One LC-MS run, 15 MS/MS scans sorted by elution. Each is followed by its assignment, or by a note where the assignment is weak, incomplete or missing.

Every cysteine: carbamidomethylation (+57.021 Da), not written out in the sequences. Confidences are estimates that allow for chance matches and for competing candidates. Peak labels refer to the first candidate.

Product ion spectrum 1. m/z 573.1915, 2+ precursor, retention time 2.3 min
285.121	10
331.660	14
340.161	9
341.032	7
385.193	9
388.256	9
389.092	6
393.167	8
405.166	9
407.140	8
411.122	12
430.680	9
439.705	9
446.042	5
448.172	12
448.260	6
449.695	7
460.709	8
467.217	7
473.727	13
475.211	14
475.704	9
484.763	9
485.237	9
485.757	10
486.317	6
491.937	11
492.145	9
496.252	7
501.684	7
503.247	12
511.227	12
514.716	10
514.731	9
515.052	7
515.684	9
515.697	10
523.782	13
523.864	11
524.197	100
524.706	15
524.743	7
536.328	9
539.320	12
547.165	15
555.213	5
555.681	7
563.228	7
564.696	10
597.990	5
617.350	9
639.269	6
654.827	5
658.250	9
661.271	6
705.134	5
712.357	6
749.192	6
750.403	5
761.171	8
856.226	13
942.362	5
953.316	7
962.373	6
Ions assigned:
mz,ion
405.166,y3 +DDR
856.226,b6
524.197,prec-98(2+)
Ranked matches: {"SRSS(+79.97)Y(+79.97)DDR": "doubtful", "SRS(+79.97)SY(+79.97)DDR": "doubtful", "S(+79.97)RSSY(+79.97)DDR": "doubtful", "S(+79.97)RSS(+79.97)YDDR": "doubtful"}
The peaks do not settle the modification site.

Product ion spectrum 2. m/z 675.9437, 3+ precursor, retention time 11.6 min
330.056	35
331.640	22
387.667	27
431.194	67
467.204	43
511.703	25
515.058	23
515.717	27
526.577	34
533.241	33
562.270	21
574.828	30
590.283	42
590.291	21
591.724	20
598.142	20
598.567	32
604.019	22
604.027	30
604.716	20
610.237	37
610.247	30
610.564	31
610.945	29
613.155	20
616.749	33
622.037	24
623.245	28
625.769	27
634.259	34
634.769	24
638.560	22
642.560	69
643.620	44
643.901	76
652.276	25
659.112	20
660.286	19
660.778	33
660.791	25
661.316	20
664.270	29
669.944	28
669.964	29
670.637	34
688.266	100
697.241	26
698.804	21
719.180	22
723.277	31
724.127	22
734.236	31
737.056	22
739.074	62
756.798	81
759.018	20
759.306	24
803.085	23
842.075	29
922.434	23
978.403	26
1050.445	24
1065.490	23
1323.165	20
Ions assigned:
mz,ion
688.266,y6
759.306,y7 +A
533.241,b10(2+)
634.259,b12(2+) +DS
590.291,y6-98
661.316,y7-98
978.403,y10-98
431.194,b8-18(2+)
467.204,b9-17(2+)
660.778,b13-18(2+)
669.944,prec-18(3+)
Ranked matches: {"YRGDTSQAADDSASTT(+79.97)GSR": "doubtful", "YRGDTSQAADDSASTTGS(+79.97)R": "doubtful", "YRGDTSQAADDSAST(+79.97)TGSR": "doubtful"}
The peaks do not settle the modification site.

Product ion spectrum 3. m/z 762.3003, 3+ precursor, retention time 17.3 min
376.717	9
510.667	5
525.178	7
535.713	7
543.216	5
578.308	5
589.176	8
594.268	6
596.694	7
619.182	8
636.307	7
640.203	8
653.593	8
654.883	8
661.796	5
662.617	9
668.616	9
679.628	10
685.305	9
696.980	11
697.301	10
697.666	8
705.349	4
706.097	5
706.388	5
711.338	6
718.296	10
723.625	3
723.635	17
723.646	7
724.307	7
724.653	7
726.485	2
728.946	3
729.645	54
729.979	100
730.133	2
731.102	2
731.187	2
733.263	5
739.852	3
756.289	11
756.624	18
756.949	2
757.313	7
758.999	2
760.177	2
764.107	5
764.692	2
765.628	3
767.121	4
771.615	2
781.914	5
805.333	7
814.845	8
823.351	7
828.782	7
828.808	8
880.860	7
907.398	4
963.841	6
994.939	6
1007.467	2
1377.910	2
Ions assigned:
mz,ion
705.349,y7
907.398,y9 +SD
711.338,y14(2+)
739.852,y15(2+) +G
823.351,y16(2+) +S(+79.97)
880.860,y17(2+) +D
668.616,y19(3+) +SR
525.178,b4
640.203,b5 +D
510.667,b8(2+) +S(+79.97)GR
596.694,b10(2+) +GD
733.263,b13(2+) +SVS
963.841,b18(2+)
814.845,y16-17(2+)
729.645,prec-98(3+)
756.289,prec-18(3+)
756.624,prec-17(3+)
729.979,prec-98(3+) isotope
Ranked matches: {"NS(+79.97)SRDS(+79.97)GRGDSVSDSGSDALR": "tentative", "NSS(+79.97)RDS(+79.97)GRGDSVSDSGSDALR": "doubtful"}
The peaks do not settle the modification site.

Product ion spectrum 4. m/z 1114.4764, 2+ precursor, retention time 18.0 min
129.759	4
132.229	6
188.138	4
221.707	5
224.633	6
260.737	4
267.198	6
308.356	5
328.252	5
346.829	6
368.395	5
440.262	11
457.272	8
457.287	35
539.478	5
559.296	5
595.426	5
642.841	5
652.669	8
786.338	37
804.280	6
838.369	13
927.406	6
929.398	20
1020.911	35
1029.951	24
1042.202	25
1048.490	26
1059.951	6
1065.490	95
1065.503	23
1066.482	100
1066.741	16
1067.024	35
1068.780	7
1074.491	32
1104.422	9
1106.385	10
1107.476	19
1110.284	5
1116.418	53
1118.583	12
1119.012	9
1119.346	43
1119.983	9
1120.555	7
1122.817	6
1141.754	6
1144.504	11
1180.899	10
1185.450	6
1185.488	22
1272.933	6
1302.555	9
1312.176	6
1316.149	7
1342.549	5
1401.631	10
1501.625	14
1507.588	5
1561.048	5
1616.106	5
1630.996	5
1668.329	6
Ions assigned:
mz,ion
457.287,y4
927.406,y8
1185.488,y10 +EE
786.338,b8
440.262,y4-17
1144.504,y11-98
1020.911,y19-17(2+)
1029.951,y20-98(2+)
1065.490,prec-98(2+)
Ranked matches: {"AVAEEDNGSIGEETDSS(+79.97)PGRK": "leaning", "AVAEEDNGSIGEETDS(+79.97)SPGRK": "doubtful", "AVAEEDNGSIGEET(+79.97)DSSPGRK": "doubtful"}
The peaks do not settle the modification site.

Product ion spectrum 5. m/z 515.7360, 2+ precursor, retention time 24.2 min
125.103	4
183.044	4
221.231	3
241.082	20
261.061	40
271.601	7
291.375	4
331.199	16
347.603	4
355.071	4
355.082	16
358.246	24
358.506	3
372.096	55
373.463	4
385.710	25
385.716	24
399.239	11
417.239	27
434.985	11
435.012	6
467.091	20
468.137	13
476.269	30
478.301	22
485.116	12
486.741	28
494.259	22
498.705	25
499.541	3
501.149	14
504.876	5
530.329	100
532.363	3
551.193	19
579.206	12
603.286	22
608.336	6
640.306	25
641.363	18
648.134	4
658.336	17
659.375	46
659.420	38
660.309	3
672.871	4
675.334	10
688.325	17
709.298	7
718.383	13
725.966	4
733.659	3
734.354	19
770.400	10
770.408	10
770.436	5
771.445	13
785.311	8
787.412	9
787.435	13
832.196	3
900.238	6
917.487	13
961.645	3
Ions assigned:
mz,ion
417.239,y3 +LER
530.329,y4 +L
659.375,y5 +E
787.435,y6 +Q
372.096,b2 +Y(+79.97)Q
399.239,y3-18
641.363,y5-18
770.408,y6-17
385.710,y6-17(2+)
355.071,b2-17
709.298,b5-18
Ranked matches: {"Y(+79.97)QELLER": "confident"}
Modified residues: phosphorylation on Y1 | Formula: C42H68N11O17P | Precursor mass error: +4.1 ppm | Explained intensity: 32%

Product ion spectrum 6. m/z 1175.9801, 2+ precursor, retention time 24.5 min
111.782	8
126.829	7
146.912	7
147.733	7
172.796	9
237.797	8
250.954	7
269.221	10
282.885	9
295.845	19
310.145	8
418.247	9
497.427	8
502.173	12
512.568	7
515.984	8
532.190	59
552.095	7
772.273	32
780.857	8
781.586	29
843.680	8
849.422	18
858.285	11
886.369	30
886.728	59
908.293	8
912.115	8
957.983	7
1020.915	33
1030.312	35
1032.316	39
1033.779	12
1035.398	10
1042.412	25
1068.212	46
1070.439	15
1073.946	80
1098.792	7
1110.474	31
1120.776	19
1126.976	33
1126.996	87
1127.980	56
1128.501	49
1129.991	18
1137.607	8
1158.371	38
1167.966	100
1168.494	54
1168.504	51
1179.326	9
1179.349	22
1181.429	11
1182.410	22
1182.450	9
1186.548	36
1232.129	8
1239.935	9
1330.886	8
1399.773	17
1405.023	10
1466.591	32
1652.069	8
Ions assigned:
mz,ion
1466.591,y13
532.190,b4
1070.439,b10
1126.996,prec-98(2+)
Ranked matches: {"NHLS(+79.97)PQQGGAT(+79.97)PQVPSPCCR": "tentative", "NHLS(+79.97)PQQGGATPQVPS(+79.97)PCCR": "doubtful"}
The peaks do not settle the modification site.

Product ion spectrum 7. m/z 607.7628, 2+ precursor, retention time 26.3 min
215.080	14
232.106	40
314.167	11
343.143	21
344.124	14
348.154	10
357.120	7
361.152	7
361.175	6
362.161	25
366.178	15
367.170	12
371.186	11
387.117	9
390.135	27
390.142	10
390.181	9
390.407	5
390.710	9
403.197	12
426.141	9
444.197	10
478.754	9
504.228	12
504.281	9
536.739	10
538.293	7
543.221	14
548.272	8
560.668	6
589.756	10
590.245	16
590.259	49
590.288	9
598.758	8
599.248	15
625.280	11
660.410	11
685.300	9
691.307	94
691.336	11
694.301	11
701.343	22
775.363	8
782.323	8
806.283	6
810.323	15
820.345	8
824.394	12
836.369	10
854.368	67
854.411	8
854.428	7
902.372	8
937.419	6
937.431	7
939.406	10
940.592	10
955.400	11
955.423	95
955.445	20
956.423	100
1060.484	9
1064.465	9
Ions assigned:
mz,ion
390.142,y2 +Y(+79.97)K
590.259,y4 +SL
691.307,y5 +T
854.368,y6 +Y
955.423,y7 +T
361.152,b3 +CVT
343.143,b3-18
598.758,prec-18(2+)
599.248,prec-17(2+)
956.423,y7 isotope
Ranked matches: {"CVTYTSLY(+79.97)K": "confident"}
Modified residues: phosphorylation on Y8 | Formula: C51H80N11O19PS | Precursor mass error: +1.7 ppm | Explained intensity: 43%

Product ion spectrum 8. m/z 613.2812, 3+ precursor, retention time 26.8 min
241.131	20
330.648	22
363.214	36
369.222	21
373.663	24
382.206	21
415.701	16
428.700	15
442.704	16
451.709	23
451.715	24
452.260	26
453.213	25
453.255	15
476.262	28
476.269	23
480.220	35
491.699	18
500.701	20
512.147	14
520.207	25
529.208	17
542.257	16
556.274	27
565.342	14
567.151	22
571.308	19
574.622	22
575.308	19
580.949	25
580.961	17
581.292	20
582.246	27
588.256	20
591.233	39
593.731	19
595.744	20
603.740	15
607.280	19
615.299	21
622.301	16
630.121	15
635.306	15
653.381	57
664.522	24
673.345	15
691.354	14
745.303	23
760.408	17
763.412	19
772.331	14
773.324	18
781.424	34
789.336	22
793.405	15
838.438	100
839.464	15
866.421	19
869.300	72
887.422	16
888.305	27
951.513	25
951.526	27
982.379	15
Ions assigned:
mz,ion
452.260,y4
565.342,y5 +L
781.424,y7 +ES
838.438,y8 +G
951.526,y9 +L
476.269,y9(2+)
575.308,y11(2+) +PT
500.701,b8(2+)
529.208,b9(2+) +G
593.731,b10(2+) +E
363.214,y3-18
763.412,y7-18
382.206,y7-18(2+)
241.131,b2-17
591.233,b5-98
789.336,b7-98
869.300,b7-18
982.379,b8-18
451.709,b8-98(2+)
491.699,b8-18(2+)
480.220,b9-98(2+)
520.207,b9-18(2+)
588.256,b11-98(2+)
607.280,prec-18(3+)
Ranked matches: {"TRS(+79.97)PS(+79.97)PTLGESLAPHK": "leaning", "T(+79.97)RSPS(+79.97)PTLGESLAPHK": "doubtful", "T(+79.97)RS(+79.97)PSPTLGESLAPHK": "doubtful"}
The peaks do not settle the modification site.

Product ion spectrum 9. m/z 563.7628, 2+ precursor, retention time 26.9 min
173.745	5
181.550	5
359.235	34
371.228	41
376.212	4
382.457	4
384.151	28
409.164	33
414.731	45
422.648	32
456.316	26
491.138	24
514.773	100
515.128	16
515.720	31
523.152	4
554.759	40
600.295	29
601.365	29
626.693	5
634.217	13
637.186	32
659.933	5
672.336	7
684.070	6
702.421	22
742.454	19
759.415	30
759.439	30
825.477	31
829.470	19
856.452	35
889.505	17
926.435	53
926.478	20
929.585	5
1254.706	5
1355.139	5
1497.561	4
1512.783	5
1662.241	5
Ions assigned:
mz,ion
359.235,y3 +LAR
601.365,y5 +EL
702.421,y6 +T
759.439,y7 +G
926.435,y8 +S(+79.97)
414.731,y8-98(2+)
637.186,b6-18
514.773,prec-98(2+)
554.759,prec-18(2+)
Ranked matches: {"AES(+79.97)GTELLAR": "confident"}
Modified residues: phosphorylation on S3 | Formula: C43H76N13O20P | Precursor mass error: +3.8 ppm | Explained intensity: 43%

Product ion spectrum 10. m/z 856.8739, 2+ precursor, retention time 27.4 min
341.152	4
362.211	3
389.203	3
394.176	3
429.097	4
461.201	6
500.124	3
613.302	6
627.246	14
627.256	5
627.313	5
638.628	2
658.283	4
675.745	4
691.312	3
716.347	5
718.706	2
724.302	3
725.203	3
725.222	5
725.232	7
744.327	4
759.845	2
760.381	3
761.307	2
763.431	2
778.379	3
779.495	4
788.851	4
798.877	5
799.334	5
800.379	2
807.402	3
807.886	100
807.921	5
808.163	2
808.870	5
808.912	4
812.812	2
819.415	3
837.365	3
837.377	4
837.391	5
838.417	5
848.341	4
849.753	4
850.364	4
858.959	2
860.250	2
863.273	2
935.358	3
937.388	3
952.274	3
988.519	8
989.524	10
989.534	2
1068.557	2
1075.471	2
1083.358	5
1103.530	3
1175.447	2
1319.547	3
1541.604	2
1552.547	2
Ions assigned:
mz,ion
394.176,y3 +SCK
778.379,y7
988.519,y9 +PL
1103.530,y10 +D
716.347,y13(2+) +RDG
725.222,b6
935.358,b8 +PL
1319.547,b12
627.246,b6-98
724.302,b7-98
837.391,b8-98
807.886,prec-98(2+)
848.341,prec-17(2+)
Ranked matches: {"NS(+79.97)RDGDPLPSSLSCK": "fairly confident"}
Modified residues: phosphorylation on S2 | Formula: C65H110N21O29PS | Precursor mass error: +5.6 ppm | Explained intensity: 47%

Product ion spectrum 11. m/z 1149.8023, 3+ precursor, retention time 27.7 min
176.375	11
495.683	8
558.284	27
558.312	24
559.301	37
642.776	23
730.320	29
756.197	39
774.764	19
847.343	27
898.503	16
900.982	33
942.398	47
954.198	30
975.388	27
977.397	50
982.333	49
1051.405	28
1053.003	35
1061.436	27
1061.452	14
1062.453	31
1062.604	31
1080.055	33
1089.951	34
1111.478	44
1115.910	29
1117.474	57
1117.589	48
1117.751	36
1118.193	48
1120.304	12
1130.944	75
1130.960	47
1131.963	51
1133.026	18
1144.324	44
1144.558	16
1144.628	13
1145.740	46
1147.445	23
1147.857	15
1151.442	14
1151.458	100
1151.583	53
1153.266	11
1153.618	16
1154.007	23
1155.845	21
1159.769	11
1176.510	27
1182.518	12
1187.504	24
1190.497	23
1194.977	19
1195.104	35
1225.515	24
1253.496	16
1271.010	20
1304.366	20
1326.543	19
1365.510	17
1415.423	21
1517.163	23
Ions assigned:
mz,ion
558.284,y5
1182.518,y11
1130.960,y21(2+)
1194.977,y22(2+) +Q
730.320,b6
1187.504,b10
642.776,b11(2+) +P
975.388,b17(2+)
1089.951,b19(2+) +TQ
1225.515,b22(2+) +SIA
1326.543,b24(2+) +SD
1051.405,y10-18
1176.510,b22-98(2+)
Ranked matches: {"REESPMDVDQPS(+79.97)PSAQDTQSIASDGT(+79.97)PQGEK": "doubtful", "REESPMDVDQPS(+79.97)PSAQDTQSIAS(+79.97)DGTPQGEK": "doubtful", "REESPMDVDQPSPSAQDTQSIAS(+79.97)DGT(+79.97)PQGEK": "doubtful", "REESPMDVDQPSPS(+79.97)AQDTQSIASDGT(+79.97)PQGEK": "doubtful"}
The peaks do not settle the modification site.

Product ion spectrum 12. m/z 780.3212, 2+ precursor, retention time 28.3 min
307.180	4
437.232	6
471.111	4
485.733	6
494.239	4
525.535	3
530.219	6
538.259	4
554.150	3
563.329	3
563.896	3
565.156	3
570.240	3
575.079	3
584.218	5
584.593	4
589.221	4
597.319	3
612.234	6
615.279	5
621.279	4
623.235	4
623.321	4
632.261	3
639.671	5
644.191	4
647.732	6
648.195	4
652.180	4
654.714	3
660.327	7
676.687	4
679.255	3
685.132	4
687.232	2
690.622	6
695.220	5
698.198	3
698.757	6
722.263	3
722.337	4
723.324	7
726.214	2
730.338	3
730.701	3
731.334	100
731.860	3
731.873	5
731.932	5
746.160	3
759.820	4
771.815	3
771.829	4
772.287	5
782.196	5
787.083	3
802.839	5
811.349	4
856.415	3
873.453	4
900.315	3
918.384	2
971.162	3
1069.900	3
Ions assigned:
mz,ion
660.327,y5
873.453,y7 +GR
437.232,y7(2+)
538.259,y9(2+) +SD
900.315,b8
856.415,y7-17
485.733,y8-18(2+)
554.150,b5-18
589.221,b6-98
731.334,prec-98(2+)
771.815,prec-17(2+)
Ranked matches: {"T(+79.97)DSTSDGRPAWMR": "tentative", "TDS(+79.97)TSDGRPAWMR": "doubtful", "TDST(+79.97)SDGRPAWMR": "doubtful"}
The peaks do not settle the modification site.

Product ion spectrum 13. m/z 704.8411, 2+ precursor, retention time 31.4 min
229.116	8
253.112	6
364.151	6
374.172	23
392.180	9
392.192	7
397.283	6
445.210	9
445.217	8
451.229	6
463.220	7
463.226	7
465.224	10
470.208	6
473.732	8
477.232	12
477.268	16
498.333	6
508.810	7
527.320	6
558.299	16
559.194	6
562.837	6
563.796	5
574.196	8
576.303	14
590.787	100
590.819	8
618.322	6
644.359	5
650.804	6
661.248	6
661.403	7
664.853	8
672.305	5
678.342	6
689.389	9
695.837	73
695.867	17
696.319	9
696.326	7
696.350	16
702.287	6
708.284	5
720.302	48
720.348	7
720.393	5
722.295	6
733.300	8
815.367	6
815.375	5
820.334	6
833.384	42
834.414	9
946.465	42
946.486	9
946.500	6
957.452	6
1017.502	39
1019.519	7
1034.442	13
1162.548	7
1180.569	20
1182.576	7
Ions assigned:
mz,ion
477.268,y4
720.302,y5 +Y(+79.97)
833.384,y6 +L
946.465,y7 +L
473.732,y7(2+)
1017.502,y8 +A
1180.569,y9 +Y
590.787,y9(2+)
229.116,b2 +EV
392.180,b3 +Y
463.220,b4 +A
576.303,b5 +L
689.389,b6 +L
702.287,y5-18
815.367,y6-18
465.224,y7-17(2+)
1162.548,y9-18
374.172,b3-18
445.210,b4-18
558.299,b5-18
695.837,prec-18(2+)
696.326,prec-17(2+)
470.208,internal LLY(+79.97)
574.196,internal Y(+79.97)SDK
Ranked matches: {"EVYALLY(+79.97)SDKK": "confident"}
Modified residues: phosphorylation on Y7 | Formula: C62H98N13O22P | Precursor mass error: -0.7 ppm | Explained intensity: 65%

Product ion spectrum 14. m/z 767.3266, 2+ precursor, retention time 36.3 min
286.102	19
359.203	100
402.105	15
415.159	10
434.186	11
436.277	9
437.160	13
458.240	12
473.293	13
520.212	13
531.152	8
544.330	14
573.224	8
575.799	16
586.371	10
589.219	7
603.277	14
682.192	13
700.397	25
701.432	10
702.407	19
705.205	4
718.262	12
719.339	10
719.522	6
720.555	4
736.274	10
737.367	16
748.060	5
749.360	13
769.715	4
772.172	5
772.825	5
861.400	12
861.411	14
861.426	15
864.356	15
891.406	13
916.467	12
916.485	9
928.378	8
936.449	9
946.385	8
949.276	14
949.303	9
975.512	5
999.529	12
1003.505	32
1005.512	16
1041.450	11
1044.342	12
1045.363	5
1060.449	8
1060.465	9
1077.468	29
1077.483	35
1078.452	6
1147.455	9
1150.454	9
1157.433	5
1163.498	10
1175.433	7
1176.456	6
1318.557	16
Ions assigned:
mz,ion
359.203,y3 +PSR
700.397,y6 +DLI
916.467,y8 +SE
1003.505,y9 +S
575.799,y10(2+) +F
531.152,b4
705.205,b6 +SS
949.276,b8 +ED
1175.433,b10 +LI
286.102,b3-98
520.212,b5-98
736.274,b7-98
1044.342,b9-18
1077.468,b10-98
1157.433,b10-18
1147.455,a10
Ranked matches: {"S(+79.97)ESFSSEDLIPSR": "tentative", "SES(+79.97)FSSEDLIPSR": "tentative"}
The peaks do not settle the modification site.

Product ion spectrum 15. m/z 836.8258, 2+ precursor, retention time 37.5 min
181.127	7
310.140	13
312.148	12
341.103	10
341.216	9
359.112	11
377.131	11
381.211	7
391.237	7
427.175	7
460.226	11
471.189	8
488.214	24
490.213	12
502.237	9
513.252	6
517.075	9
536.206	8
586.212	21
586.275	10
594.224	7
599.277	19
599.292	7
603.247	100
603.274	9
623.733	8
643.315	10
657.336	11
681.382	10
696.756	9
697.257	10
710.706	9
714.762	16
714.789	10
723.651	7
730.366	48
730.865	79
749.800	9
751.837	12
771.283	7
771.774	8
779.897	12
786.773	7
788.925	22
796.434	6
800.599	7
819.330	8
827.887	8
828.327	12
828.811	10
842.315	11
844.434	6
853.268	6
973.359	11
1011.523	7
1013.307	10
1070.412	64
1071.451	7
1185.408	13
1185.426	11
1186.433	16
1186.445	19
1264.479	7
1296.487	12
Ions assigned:
mz,ion
381.211,y3 +YAK
599.292,y5 +SM
842.315,y6 +Y(+79.97)
973.359,y7 +M
1070.412,y8 +P
1185.426,y9 +D
714.762,y11(2+) +NE
488.214,b4
603.247,b5 +D
1296.487,y10-18
771.283,y12-18(2+)
771.774,y12-17(2+)
471.189,b4-17
586.212,b5-17
828.327,prec-17(2+)
853.268,internal PMY(+79.97)SMY
Ranked matches: {"LMNEDPMY(+79.97)SMYAK": "fairly confident"}
Modified residues: phosphorylation on Y8 | Formula: C69H106N15O25PS3 | Precursor mass error: -0.8 ppm | Explained intensity: 36%

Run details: The sample was obtained from Homo sapiens. HEK293T cells expressing GFP-fused SRC kinase domain variants were compared with GFP-only control cells. Phosphopeptides were enriched and analysed by phosphoproteomics to study the effects of the variants. The sample: strain: HEK293T; material: cell lysate; extract: TiO2 phosphopeptide enrichment. The proteins had been digested by trypsin.